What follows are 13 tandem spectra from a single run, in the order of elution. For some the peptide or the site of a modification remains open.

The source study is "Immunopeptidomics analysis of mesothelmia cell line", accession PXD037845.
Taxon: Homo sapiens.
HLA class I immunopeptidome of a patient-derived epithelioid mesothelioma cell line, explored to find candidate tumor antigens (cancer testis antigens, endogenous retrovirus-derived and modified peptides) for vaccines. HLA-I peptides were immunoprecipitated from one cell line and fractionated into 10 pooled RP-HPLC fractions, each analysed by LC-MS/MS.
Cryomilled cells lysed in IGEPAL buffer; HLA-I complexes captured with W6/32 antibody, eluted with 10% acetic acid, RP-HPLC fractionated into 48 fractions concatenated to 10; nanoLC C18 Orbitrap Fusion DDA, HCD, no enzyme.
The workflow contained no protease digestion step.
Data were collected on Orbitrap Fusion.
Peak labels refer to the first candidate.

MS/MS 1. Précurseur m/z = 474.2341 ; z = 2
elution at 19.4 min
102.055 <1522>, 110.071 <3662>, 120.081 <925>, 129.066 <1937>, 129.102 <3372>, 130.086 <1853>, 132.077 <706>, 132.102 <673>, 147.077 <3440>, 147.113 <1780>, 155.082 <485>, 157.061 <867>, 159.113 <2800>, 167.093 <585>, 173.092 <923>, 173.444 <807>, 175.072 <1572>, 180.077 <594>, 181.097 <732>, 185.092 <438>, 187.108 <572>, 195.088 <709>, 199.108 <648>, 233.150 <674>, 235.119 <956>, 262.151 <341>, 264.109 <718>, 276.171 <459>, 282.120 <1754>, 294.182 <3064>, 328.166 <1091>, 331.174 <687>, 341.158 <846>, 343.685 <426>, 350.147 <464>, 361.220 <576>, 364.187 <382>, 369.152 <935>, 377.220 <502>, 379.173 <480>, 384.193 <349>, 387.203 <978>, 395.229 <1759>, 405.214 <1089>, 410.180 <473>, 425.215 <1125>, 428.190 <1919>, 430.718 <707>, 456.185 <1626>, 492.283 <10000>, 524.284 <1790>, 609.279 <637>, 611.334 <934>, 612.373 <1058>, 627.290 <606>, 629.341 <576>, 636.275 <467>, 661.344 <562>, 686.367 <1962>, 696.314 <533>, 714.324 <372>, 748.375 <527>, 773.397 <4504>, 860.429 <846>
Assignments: immonium H = 110.071; immonium F = 120.081; y1-H2O = 129.102; y1-NH3 = 130.086; a2 = 147.077; y1 = 147.113; b2-H2O = 157.061; internal-GH-CO = 167.093; b2 = 175.072; internal-PT-H2O = 181.097; internal-GH = 195.088; internal-PT = 199.108; internal-HP = 235.119; internal-SGH-H2O = 264.109; y2-H2O = 276.171; internal-SGH = 282.120; y2 = 294.182; y6++ = 343.685; internal-SSGH = 369.152; y3-H2O = 377.220; internal-SGHP = 379.173; y7++ = 387.203; y3 = 395.229; a5 = 428.190; y8++ = 430.718; b5 = 456.185; y4 = 492.283; y5-H2O = 611.334; y5 = 629.341; b7-H2O = 636.275; y6 = 686.367; y7 = 773.397; y8 = 860.429
Top candidate: SSSGHPTFK [very high]
Calculated monoisotopic mass: 946.4508 Da

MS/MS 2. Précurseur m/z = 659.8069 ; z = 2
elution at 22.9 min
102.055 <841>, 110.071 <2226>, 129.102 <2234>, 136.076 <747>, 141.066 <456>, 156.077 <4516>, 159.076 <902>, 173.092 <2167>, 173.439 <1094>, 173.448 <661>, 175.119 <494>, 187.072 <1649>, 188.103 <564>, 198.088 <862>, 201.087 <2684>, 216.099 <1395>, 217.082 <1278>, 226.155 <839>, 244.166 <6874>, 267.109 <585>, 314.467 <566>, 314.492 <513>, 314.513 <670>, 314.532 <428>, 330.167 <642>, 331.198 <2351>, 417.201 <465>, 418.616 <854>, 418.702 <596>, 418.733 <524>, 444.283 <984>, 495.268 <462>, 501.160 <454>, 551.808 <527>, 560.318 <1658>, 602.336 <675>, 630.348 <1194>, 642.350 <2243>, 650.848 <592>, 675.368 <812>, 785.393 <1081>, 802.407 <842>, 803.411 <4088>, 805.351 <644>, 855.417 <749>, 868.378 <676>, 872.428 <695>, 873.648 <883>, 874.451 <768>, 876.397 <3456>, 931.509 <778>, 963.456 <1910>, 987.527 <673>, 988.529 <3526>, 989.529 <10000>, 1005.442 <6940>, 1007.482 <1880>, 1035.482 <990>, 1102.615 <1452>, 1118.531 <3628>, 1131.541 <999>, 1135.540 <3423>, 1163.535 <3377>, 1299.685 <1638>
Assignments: immonium E = 102.055; immonium H = 110.071; immonium Y = 136.076; y1 = 156.077; a2 = 173.092; b2 = 201.087; y2-NH3 = 267.109; y6 = 805.351; y7 = 876.397; y8 = 1005.442; a9 = 1007.482; b9 = 1035.482; y9 = 1118.531; a10 = 1135.540; b10 = 1163.535
Top candidate: AEIEADRSYQH [very high]
Calculated monoisotopic mass: 1317.5949 Da

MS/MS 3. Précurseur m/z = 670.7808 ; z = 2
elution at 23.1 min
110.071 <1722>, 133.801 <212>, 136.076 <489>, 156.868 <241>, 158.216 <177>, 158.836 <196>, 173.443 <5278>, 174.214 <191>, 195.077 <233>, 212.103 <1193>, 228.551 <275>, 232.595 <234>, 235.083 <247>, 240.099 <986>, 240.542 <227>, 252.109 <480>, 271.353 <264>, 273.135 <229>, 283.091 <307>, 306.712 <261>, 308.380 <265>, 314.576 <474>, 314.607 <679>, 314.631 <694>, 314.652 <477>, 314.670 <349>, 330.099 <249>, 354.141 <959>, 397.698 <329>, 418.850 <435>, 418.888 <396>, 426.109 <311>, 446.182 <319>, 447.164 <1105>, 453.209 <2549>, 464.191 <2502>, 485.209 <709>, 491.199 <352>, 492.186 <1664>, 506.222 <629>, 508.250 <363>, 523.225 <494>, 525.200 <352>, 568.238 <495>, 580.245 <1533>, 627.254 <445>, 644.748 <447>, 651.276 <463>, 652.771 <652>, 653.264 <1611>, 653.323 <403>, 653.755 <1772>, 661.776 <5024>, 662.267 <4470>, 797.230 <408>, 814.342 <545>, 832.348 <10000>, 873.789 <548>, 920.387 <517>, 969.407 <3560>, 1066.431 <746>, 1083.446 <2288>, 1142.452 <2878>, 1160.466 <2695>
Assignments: immonium H = 110.071; immonium Y = 136.076; b2-H2O = 240.099; internal-NH = 252.109; b3-H2O = 354.141; y3 = 453.209; y7++ = 485.209; b4-H2O = 491.199; b4-NH3 = 492.186; y4 = 568.238; b9++ = 580.245; y5-H2O = 651.276; p-H2O++ = 661.776; p-NH3++ = 662.267; y6-H2O = 814.342; y6 = 832.348; y7 = 969.407; y8-NH3 = 1066.431; y8 = 1083.446; b9-NH3 = 1142.452
Top candidate: QENHYTDRDY [very high]
Calculated monoisotopic mass: 1339.5429 Da

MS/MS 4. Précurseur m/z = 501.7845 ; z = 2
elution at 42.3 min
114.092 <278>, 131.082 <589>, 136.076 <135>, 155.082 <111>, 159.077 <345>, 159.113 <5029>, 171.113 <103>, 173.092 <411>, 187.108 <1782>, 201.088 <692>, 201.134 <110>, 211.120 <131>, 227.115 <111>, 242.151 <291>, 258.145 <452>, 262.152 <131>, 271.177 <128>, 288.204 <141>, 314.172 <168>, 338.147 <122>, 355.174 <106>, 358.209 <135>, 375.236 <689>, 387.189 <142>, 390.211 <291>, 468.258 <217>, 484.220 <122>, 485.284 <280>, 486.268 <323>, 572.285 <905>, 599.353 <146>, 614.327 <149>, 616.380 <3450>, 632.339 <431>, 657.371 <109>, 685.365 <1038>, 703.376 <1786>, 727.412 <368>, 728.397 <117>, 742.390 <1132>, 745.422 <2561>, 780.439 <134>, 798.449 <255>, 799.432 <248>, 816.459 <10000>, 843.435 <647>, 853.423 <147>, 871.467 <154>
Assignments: y1-H2O = 114.092; a2 = 159.113; internal-VA = 171.113; internal-AE-CO = 173.092; b2 = 187.108; internal-AE = 201.088; internal-LQ = 242.151; b3 = 258.145; y2-NH3 = 271.177; y2 = 288.204; internal-AEL = 314.172; y3-NH3 = 358.209; y3 = 375.236; b4 = 387.189; y4-H2O = 485.284; y4-NH3 = 486.268; y5-NH3 = 599.353; y5 = 616.380; y6-H2O = 727.412; y6-NH3 = 728.397; y6 = 745.422; y7-H2O = 798.449; y7-NH3 = 799.432; y7 = 816.459; b8 = 871.467
Top candidate: SVAELQSRL [very high]
Calculated monoisotopic mass: 1001.5506 Da
Probably co-isolated: SATGLARYY [z=2] - b2 = 159.077; y4 = 572.285; b7 = 657.371; y5 = 685.365; y6 = 742.390; y7 = 843.435

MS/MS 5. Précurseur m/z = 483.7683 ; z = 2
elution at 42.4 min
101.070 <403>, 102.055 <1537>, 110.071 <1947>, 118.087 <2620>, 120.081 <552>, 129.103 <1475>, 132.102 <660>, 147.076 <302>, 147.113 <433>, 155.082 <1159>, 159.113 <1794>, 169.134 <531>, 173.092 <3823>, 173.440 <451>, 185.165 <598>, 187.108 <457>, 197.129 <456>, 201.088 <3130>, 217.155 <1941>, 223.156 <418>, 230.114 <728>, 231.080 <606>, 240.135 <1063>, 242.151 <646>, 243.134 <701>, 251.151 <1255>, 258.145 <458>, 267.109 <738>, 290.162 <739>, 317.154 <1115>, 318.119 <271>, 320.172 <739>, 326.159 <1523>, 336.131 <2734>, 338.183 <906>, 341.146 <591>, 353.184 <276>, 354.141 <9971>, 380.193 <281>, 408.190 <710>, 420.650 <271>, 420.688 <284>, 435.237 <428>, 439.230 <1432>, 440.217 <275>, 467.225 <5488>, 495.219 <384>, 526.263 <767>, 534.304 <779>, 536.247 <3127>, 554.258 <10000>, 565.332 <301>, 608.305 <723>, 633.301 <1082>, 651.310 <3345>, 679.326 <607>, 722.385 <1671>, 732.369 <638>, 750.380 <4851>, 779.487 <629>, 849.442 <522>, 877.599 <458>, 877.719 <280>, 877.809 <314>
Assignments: immonium E = 102.055; immonium H = 110.071; y1 = 118.087; internal-PV-CO = 169.134; internal-PV = 197.129; y2 = 217.155; internal-HI-CO = 223.156; internal-HI = 251.151; internal-EH = 267.109; b6-H2O++ = 317.154; internal-HIS-H2O = 320.172; b6++ = 326.159; b3-H2O = 336.131; internal-HIS = 338.183; b3 = 354.141; internal-EHI = 380.193; internal-HISP = 435.237; a4 = 439.230; b4 = 467.225; a5 = 526.263; b5-H2O = 536.247; b5 = 554.258; b6-H2O = 633.301; b6 = 651.310; a7 = 722.385; b7-H2O = 732.369; b7 = 750.380; b8 = 849.442
Top candidate: SEHISPVVV [very high]
Calculated monoisotopic mass: 965.5182 Da

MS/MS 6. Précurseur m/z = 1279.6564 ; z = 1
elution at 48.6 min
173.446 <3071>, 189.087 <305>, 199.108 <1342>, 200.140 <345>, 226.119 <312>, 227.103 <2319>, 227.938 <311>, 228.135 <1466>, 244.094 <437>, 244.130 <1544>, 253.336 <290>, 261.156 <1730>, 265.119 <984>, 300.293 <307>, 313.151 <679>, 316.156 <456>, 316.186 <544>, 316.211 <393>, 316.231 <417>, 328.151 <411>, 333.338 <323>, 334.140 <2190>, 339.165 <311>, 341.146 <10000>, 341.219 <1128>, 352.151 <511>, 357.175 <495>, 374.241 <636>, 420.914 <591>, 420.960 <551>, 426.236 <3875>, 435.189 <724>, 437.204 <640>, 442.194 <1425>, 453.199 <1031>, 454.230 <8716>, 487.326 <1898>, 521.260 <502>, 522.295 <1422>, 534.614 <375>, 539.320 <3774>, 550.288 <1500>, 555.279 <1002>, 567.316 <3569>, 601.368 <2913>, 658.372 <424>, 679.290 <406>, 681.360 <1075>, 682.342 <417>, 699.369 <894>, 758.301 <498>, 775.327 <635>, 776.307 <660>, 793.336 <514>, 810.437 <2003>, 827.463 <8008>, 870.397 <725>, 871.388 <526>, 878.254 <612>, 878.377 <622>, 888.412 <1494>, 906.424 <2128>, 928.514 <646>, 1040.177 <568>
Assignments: b2 = 189.087; y2 = 261.156; internal-TPE = 328.151; internal-ENL-H2O = 339.165; internal-PEN = 341.146; internal-NLL = 341.219; b3 = 352.151; internal-ENL = 357.175; y3 = 374.241; internal-TPEN = 442.194; b4 = 453.199; internal-PENL = 454.230; y4 = 487.326; internal-PENLL = 567.316; y5 = 601.368; b6 = 679.290; internal-PENLLN = 681.360; b7-H2O = 775.327; b7-NH3 = 776.307; b7 = 793.336; y7-NH3 = 810.437; y7 = 827.463; b8-H2O = 888.412; b8 = 906.424; y8 = 928.514
Top candidate: STYTPENLLNK [very high]
Calculated monoisotopic mass: 1278.6456 Da

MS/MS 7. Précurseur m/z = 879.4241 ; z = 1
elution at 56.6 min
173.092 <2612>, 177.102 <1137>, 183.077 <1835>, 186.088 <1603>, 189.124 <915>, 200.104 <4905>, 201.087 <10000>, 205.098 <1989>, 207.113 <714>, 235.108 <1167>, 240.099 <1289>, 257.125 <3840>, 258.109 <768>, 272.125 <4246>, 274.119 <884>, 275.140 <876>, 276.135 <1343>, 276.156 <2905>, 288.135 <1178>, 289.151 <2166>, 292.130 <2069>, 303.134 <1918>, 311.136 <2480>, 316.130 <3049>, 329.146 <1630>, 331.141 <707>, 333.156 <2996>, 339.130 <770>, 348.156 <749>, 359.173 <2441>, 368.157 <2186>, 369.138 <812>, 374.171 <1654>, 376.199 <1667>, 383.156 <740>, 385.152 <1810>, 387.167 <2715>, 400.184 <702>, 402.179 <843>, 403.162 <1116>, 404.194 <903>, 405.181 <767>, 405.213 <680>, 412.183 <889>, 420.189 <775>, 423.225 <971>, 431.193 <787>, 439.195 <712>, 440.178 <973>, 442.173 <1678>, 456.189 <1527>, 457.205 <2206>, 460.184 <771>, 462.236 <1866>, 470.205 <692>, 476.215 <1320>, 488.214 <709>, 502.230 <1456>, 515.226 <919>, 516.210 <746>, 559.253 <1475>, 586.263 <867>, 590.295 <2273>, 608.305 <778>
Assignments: a2 = 173.092; y2 = 189.124; b2 = 201.087; internal-AQG = 257.125; b3 = 272.125; internal-GFS-H2O = 274.119; y3 = 276.156; internal-GFS = 292.130; internal-EAQ-H2O = 311.136; internal-EAQ = 329.146; internal-QGF = 333.156; b4-NH3 = 383.156; b4 = 400.184; internal-AQGF = 404.194; y4-H2O = 405.213; internal-QGFS = 420.189; y4 = 423.225; b5-H2O = 439.195; b5-NH3 = 440.178; b5 = 457.205; y5-H2O = 462.236; b6-H2O = 586.263; y6-H2O = 590.295; y6 = 608.305
Top candidate: AEAQGFSGL [very high]
Calculated monoisotopic mass: 878.4134 Da

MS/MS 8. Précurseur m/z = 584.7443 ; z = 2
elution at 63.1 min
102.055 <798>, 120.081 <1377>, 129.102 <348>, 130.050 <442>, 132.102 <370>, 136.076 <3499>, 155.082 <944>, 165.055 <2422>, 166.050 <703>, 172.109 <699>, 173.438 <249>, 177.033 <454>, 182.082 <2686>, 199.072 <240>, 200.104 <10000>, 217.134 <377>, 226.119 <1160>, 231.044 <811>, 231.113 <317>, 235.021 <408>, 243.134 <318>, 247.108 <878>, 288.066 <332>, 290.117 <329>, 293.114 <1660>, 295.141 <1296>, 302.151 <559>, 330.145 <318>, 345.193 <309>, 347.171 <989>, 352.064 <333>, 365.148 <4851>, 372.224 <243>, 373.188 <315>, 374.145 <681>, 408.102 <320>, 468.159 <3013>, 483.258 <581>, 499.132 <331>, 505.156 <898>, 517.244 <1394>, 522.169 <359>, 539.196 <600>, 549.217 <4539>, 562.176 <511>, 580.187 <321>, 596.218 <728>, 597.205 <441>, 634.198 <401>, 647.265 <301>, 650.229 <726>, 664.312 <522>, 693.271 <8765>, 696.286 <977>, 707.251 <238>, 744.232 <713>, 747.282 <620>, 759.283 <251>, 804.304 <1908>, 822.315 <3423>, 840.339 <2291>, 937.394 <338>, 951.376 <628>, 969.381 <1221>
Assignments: immonium E = 102.055; immonium F = 120.081; immonium Y = 136.076; y1 = 182.082; b6 = 693.271; b7-H2O = 822.315; b7 = 840.339; b8-H2O = 969.381
Top candidate: QEAFNCFFY [moderate]

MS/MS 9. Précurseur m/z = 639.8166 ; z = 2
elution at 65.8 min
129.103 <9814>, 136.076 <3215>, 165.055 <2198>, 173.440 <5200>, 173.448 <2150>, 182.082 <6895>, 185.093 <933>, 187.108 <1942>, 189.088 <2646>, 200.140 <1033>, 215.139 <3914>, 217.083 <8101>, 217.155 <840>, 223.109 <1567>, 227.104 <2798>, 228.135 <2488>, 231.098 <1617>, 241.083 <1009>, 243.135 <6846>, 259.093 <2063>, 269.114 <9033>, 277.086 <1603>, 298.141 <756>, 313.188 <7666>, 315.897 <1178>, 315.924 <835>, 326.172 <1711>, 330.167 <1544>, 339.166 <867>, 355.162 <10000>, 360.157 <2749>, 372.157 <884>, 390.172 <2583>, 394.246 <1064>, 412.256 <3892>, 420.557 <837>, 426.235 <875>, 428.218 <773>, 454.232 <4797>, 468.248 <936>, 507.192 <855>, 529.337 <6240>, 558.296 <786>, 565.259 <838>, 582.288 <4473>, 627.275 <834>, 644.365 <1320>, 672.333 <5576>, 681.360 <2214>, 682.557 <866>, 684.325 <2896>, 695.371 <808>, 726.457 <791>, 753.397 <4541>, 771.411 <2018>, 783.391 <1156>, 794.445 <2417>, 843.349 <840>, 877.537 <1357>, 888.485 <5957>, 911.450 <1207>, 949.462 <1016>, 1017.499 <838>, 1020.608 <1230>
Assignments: immonium Y = 136.076; y1 = 182.082; a2 = 189.088; b2 = 217.083; y2 = 269.114; b3 = 330.167; internal-PEQ = 355.162; internal-PEQV = 454.232; internal-LPEQ = 468.248; internal-PEQVQ = 582.288; internal-PEQVQV = 681.360; b6 = 684.325; b7 = 783.391; b8 = 911.450; y8 = 949.462
Top candidate: SELPEQVQVSY [very high]
Calculated monoisotopic mass: 1277.6139 Da
Probably co-isolated: IEM(+15.99)PFDPSKVV [z=2] - y2 = 217.155; b2 = 243.135; b3 = 390.172; y5 = 529.337; y6 = 644.365; y8 = 888.485

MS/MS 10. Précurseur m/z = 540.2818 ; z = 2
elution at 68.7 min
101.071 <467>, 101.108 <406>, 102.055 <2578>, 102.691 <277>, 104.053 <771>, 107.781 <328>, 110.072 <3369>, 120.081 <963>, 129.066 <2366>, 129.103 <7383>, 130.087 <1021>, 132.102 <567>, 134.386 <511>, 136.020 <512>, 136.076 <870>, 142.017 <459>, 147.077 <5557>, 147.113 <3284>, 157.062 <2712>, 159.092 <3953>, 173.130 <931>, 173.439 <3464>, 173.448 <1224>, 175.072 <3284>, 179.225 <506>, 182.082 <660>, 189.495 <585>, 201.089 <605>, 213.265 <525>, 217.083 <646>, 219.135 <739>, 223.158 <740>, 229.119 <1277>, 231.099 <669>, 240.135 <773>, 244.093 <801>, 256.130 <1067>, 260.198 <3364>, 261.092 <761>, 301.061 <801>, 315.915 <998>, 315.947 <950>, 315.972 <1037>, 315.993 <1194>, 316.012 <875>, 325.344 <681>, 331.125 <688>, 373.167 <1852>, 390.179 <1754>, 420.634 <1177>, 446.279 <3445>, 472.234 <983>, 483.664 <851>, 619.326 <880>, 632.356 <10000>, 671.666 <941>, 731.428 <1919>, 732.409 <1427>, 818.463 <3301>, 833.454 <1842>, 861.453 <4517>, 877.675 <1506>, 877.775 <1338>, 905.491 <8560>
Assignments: immonium K = 101.108; y1-H2O = 129.103; y1-NH3 = 130.087; a2 = 147.077; y1 = 147.113; b2-H2O = 157.062; immonium W = 159.092; b2 = 175.072; b3-H2O = 244.093; y2 = 260.198; b4-H2O = 331.125; internal-WW = 373.167; y3 = 446.279; internal-VWW = 472.234; y4 = 632.356; y5 = 731.428; y6 = 818.463; y7 = 905.491
Top candidate: SSSSVWWLK [very high]
Calculated monoisotopic mass: 1078.5447 Da

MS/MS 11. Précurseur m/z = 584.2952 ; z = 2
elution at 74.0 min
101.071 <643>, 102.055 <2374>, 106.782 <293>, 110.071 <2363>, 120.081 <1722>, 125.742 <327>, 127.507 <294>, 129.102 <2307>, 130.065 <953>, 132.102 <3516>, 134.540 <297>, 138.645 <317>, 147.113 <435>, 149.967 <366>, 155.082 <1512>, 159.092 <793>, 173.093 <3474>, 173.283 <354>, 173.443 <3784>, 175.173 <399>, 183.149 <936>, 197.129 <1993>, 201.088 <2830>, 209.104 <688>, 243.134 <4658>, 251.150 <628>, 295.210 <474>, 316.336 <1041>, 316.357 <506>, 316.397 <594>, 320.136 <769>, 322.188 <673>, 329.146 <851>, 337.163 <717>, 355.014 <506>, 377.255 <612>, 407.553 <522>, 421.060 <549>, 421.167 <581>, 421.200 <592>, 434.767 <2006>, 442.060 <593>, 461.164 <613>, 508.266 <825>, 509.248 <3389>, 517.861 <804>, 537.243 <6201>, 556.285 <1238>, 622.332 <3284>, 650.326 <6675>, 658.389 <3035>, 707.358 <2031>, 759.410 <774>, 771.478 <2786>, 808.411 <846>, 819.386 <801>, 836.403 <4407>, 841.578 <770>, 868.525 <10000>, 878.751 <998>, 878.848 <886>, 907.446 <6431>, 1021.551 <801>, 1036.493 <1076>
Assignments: immonium Q = 101.071; immonium E = 102.055; immonium H = 110.071; y1 = 132.102; immonium W = 159.092; a2 = 173.093; b2 = 201.088; internal-AH = 209.104; y2-H2O = 243.134; internal-HL = 251.150; internal-AHL = 322.188; b3 = 329.146; internal-QAH = 337.163; internal-AHLW = 508.266; a5 = 509.248; b5 = 537.243; a6 = 622.332; b6 = 650.326; a7 = 808.411; b7-NH3 = 819.386; b7 = 836.403; b8 = 907.446; b9 = 1036.493
Top candidate: AEQAHLWAEL [very high]
Calculated monoisotopic mass: 1166.5720 Da

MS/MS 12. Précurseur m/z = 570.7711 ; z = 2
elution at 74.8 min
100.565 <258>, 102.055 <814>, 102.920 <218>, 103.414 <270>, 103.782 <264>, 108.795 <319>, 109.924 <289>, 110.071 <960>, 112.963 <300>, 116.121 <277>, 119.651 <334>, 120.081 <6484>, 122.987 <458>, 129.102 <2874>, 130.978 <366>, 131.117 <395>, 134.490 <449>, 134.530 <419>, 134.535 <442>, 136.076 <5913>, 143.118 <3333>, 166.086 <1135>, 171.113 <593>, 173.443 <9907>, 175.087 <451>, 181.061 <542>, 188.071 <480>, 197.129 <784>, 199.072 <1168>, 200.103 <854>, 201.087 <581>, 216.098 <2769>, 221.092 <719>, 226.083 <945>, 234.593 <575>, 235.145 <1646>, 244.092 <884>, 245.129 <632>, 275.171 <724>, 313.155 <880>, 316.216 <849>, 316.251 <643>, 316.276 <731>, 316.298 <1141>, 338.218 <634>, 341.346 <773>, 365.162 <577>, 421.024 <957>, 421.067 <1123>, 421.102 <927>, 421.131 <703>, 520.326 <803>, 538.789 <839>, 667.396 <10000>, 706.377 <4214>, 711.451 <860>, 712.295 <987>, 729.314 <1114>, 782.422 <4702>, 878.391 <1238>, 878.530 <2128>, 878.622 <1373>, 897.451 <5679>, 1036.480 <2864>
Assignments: immonium E = 102.055; immonium F = 120.081; y1 = 166.086; a2 = 216.098; b2-H2O = 226.083; b2 = 244.092; y2 = 313.155; b6++ = 365.162; y5 = 667.396; b6-NH3 = 712.295; b6 = 729.314; y6 = 782.422; y7 = 897.451
Top candidate: NEDDVRVFF [very high]
Calculated monoisotopic mass: 1139.5247 Da

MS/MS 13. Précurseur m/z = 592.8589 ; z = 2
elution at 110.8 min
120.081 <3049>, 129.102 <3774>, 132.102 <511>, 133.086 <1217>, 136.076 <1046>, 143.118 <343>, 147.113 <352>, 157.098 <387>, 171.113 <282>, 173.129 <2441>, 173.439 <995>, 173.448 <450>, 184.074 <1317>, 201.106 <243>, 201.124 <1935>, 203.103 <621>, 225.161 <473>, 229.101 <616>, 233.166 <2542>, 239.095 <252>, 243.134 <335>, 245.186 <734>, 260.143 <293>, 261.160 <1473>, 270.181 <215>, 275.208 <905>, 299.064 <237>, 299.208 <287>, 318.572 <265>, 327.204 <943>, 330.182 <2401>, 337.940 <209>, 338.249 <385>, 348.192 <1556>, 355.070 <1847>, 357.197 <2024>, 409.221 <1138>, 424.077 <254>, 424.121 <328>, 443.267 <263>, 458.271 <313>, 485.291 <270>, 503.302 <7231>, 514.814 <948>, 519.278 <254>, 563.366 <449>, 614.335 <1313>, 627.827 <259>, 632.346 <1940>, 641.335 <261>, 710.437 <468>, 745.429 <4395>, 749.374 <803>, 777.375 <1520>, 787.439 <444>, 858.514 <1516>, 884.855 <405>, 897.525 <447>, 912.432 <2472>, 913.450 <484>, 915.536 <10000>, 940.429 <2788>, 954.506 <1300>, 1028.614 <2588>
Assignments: a2 = 129.102; internal-IG-CO = 143.118; y1 = 147.113; b2 = 157.098; internal-IG = 171.113; internal-PM-CO = 201.106; internal-PM = 229.101; internal-LE = 243.134; internal-MK = 260.143; b3 = 270.181; y2 = 275.208; a4 = 299.208; b4 = 327.204; internal-PMK = 357.197; y8++ = 458.271; y4-H2O = 485.291; y4 = 503.302; y9++ = 514.814; y5-H2O = 614.335; y5 = 632.346; y6 = 745.429; y7 = 858.514; y8-H2O = 897.525; y8 = 915.536; y9 = 1028.614
Top candidate: GVIGLLEPMKK [very high]
Calculated monoisotopic mass: 1183.6999 Da